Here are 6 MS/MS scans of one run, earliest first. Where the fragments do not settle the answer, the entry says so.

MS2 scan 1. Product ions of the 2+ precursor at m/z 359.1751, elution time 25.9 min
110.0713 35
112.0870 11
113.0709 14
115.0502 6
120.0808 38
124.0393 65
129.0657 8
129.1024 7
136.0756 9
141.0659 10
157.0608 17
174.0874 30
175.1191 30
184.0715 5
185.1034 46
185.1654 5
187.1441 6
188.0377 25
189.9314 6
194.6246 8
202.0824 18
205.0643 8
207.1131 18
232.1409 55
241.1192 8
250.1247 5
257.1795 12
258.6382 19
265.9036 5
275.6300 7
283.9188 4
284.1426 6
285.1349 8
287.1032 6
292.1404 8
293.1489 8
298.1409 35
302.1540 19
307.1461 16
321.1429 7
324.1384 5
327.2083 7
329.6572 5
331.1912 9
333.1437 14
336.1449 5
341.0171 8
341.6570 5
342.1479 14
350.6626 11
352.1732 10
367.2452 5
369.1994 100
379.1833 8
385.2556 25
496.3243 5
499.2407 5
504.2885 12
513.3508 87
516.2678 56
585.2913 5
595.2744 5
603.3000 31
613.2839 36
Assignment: unknown

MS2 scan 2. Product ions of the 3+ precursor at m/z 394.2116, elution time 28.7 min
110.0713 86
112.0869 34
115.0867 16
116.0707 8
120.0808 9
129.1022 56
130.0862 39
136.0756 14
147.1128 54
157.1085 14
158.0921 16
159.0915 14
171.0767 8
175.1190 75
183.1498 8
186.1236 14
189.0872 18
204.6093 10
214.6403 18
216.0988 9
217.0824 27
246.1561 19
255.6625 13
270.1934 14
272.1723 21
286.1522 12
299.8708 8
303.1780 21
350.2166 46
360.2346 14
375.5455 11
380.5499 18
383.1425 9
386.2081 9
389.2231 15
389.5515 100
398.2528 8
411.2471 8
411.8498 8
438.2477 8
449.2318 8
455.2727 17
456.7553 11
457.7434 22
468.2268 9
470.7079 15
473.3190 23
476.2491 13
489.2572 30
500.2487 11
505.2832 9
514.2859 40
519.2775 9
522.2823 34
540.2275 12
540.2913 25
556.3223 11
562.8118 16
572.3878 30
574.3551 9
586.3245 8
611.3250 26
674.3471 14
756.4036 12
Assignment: HNRVPTTEAR
Probability correct: 80%
Annotation: 175.1190 is y1, 246.1561 is y2, 476.2491 is y4, 674.3471 is y6, 522.2823 is y9^2, 204.6093 is b3^2, 157.1085 is y1-H2O, 158.0921 is y1-NH3, 586.3245 is b5-H2O, 110.0713 is immonium H, 112.0869 is immonium R-NH3

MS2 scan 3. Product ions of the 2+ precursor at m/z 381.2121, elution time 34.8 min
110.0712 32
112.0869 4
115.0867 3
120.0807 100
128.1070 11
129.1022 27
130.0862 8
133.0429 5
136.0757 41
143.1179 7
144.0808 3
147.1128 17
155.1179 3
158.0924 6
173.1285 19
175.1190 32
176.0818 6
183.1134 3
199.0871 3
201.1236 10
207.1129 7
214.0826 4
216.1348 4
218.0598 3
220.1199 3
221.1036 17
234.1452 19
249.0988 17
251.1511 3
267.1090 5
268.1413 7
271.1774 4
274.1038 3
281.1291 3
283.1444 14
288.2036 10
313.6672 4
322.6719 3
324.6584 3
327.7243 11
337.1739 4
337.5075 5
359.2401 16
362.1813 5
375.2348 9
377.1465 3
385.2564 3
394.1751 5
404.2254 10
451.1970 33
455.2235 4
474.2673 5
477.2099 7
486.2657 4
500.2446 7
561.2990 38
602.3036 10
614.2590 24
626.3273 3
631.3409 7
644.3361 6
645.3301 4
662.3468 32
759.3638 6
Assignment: VTSDALR
Probability correct: 98%
Annotation: 175.1190 is y1, 288.2036 is y2, 359.2401 is y3, 474.2673 is y4, 561.2990 is y5, 662.3468 is y6, 201.1236 is b2, 158.0924 is y1-NH3, 271.1774 is y2-NH3, 644.3361 is y6-H2O, 322.6719 is y6-H2O^2, 183.1134 is b2-H2O, 173.1285 is a2, 274.1038 is int. SDA, 112.0869 is immonium R-NH3

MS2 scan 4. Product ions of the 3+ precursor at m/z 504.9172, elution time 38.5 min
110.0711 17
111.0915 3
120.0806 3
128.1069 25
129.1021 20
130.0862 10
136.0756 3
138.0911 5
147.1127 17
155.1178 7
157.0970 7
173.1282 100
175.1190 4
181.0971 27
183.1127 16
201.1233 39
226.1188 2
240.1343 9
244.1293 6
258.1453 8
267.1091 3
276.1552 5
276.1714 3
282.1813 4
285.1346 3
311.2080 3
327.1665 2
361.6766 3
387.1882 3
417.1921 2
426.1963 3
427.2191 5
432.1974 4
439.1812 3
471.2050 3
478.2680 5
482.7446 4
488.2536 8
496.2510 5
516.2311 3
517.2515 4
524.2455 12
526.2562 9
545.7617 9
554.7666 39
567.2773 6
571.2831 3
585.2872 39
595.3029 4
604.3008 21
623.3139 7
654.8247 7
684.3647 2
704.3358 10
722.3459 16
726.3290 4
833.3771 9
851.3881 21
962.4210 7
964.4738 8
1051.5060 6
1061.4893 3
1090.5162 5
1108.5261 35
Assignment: not identified

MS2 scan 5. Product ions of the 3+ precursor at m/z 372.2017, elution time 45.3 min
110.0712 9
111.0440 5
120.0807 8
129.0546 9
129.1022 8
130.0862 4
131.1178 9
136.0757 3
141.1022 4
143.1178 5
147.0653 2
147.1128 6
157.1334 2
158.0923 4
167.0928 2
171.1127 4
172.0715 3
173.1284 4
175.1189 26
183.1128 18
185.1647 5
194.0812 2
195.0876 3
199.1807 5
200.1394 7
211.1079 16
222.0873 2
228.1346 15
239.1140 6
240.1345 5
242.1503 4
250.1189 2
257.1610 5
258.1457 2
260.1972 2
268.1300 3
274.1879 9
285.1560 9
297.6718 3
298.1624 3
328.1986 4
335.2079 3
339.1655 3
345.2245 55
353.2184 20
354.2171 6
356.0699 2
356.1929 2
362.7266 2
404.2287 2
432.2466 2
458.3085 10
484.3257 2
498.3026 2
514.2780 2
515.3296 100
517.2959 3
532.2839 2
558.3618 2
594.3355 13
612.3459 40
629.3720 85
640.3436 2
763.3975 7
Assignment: LTHPSFGVEK
Probability correct: 40%
Annotation: 147.1128 is y1, 432.2466 is y4, 763.3975 is y7, 129.1022 is y1-H2O, 130.0862 is y1-NH3, 258.1457 is y2-H2O, 110.0712 is immonium H, 120.0807 is immonium F

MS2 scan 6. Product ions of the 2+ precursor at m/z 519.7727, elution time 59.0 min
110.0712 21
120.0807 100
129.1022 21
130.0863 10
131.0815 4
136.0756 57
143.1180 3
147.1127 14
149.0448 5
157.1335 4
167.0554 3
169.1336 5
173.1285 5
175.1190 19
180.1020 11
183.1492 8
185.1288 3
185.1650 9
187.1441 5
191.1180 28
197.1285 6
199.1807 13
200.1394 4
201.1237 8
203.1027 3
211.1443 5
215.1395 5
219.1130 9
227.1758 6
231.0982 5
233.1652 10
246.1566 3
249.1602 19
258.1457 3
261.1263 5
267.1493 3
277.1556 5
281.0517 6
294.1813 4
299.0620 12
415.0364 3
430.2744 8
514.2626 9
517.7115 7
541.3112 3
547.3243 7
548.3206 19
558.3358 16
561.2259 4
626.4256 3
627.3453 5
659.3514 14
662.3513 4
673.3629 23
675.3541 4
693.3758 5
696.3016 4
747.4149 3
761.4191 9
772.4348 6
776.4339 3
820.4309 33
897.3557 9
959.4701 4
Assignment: not identified

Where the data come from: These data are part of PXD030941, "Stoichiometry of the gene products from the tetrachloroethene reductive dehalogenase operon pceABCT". Species of origin: Dehalobacter restrictus. The peptides result from digestion with trypsin. Spectra were recorded on Orbitrap Exploris 480 using HCD fragmentation.